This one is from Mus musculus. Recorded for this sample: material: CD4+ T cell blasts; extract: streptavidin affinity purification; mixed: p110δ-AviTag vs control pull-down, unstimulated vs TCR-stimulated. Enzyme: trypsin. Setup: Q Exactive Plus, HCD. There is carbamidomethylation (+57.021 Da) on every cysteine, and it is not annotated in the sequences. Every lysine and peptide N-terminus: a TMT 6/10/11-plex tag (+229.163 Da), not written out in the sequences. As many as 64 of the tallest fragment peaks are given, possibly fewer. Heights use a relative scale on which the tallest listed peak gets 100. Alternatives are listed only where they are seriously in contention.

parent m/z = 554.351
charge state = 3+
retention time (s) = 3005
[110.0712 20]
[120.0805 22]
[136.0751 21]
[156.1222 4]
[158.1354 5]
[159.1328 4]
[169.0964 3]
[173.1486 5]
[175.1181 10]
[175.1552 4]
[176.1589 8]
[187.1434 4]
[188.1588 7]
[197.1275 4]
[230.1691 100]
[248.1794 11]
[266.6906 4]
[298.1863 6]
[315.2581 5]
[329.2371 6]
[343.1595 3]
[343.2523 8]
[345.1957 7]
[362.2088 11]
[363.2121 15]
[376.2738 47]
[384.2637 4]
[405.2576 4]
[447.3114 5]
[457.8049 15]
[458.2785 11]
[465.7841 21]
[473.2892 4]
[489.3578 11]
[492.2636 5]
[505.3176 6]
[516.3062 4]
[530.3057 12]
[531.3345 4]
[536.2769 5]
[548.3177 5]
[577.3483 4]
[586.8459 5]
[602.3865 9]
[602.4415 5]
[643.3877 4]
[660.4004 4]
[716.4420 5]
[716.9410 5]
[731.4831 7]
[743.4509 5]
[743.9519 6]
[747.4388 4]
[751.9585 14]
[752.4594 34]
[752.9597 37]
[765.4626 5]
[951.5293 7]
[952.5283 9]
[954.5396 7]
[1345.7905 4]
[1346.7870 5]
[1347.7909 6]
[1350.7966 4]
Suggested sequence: LDKDEIIK
Match confidence: more likely than not
Runners-up: LDDKELLK - less likely
Fragment annotation under the best match: 230.17: cleaved tag; 315.26: a(1)+; 343.25: b(1)+; 376.27: y(1)+; 458.28: b(2)+; 465.78: b(4)++; 489.36: y(2)+; 530.31: b(5)++; 586.85: b(6)++; 602.39: y(6)++; 602.44: y(3)+; 643.39: b(7)++; 731.48: y(4)+